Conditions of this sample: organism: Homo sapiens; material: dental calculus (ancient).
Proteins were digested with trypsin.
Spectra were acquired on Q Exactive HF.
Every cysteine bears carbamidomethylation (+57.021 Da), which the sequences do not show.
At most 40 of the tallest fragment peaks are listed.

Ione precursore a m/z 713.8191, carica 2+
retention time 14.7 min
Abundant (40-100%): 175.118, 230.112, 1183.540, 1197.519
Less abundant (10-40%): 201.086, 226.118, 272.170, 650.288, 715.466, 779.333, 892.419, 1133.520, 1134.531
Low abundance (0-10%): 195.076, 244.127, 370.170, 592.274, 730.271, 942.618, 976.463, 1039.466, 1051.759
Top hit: TQSAM(ox)LEAM(ox)QER
Confidence: 99%
Mods: oxidation on M5 and oxidation on M9
Formula: C55H95N17O23S2
Backbone bonds with an ion: 6 of 11
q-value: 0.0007
Peak labels:
175.118  y1
201.086  int. EA
230.112  b2
370.170  b4-H2O
650.288  y5
779.333  y6
892.419  y7
1039.466  y8
1133.520  y10-CH4SO
1134.531  y10-CH4SO iso1
1197.519  y10